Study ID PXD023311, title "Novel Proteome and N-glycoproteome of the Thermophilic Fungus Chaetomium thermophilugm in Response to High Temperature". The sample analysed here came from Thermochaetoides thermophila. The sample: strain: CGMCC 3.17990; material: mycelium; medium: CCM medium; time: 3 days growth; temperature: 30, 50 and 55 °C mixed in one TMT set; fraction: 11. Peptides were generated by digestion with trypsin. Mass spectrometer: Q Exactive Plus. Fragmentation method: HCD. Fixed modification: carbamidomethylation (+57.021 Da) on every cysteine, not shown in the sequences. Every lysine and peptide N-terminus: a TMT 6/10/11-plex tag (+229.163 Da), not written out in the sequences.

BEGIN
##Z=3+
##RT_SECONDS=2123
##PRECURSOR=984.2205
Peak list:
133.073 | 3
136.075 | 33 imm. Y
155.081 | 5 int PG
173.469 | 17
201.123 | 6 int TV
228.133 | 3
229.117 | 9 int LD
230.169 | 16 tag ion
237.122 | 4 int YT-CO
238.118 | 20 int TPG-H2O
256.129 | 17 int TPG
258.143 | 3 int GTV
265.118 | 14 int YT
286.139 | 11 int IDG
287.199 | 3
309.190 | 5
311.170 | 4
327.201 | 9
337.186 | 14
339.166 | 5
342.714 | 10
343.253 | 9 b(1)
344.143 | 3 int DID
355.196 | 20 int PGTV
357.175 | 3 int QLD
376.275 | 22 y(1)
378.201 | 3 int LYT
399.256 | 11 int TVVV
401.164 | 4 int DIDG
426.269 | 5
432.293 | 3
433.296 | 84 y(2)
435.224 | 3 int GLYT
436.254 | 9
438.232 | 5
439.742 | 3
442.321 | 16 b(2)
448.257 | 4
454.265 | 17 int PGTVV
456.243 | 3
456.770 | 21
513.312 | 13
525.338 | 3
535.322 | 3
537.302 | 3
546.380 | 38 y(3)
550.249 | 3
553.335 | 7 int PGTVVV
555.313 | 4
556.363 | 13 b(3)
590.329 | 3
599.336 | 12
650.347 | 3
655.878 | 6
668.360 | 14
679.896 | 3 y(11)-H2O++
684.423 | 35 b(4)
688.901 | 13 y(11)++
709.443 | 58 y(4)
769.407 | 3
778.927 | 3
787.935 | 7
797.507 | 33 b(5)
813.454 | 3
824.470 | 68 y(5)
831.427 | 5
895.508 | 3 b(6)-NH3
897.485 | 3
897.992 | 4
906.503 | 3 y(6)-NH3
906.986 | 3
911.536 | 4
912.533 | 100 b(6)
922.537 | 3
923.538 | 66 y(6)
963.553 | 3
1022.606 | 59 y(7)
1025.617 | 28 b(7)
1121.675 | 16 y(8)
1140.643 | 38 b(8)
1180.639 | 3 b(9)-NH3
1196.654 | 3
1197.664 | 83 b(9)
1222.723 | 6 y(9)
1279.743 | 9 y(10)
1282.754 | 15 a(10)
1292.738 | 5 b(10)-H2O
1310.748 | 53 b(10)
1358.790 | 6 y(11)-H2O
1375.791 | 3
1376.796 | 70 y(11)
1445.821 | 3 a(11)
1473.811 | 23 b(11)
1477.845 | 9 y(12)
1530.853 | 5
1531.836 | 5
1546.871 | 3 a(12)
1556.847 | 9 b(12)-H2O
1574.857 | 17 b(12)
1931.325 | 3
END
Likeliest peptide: LVNQLDIDGLYTPGTVVVDYLGK, probability 99%
Formula: C130[13C]8H222N28[15N]2O40 | Calculated mass: 2949.6469 Da | Mass error: -2.4 ppm | Intensity explained: 83% | Bonds covered: 22 of 22 | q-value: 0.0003 | Precursor neutral mass: 2949.640 Da | Stretches of unproven order: none